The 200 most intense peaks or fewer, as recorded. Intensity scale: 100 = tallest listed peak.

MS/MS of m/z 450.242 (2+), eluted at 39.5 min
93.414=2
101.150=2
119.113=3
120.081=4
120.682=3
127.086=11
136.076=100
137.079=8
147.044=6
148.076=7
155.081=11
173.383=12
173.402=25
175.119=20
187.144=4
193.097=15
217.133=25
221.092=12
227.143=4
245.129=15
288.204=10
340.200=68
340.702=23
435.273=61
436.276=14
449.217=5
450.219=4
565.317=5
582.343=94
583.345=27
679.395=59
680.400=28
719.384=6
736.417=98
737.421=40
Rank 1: YGPFFIR
Probability correct: 0.99
Share of listed intensity explained: 92%; Backbone bonds with an ion: 6 of 6; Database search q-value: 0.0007
Identified fragments: 120.081 = imm. F; 127.086 = internal GP-CO; 136.076 = imm. Y; 137.079 = imm. Y+i; 155.081 = internal GP; 175.119 = y1; 193.097 = a2; 217.133 = internal PF-CO; 221.092 = b2; 245.129 = internal PF; 288.204 = y2; 340.200 = y5²⁺; 340.702 = y5²⁺+i; 435.273 = y3; 436.276 = y3+i; 449.217 = internal GPFF; 565.317 = y4-NH3; 582.343 = y4; 583.345 = y4+i; 679.395 = y5; 680.400 = y5+i; 719.384 = y6-NH3; 736.417 = y6; 737.421 = y6+i

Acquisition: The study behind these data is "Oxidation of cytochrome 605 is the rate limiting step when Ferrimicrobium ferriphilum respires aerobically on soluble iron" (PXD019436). The analysed material came from Ferrimicrobium acidiphilum DSM 19497. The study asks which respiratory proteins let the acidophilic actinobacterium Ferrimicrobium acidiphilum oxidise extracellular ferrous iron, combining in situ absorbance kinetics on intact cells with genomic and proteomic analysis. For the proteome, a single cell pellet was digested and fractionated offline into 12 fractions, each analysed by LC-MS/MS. Sample conditions: run type: fraction series; strain: DSM 19497; material: cells; fraction: basic reverse phase fraction 02. Enzyme: trypsin. Instrument and fragmentation method: Orbitrap Fusion, HCD.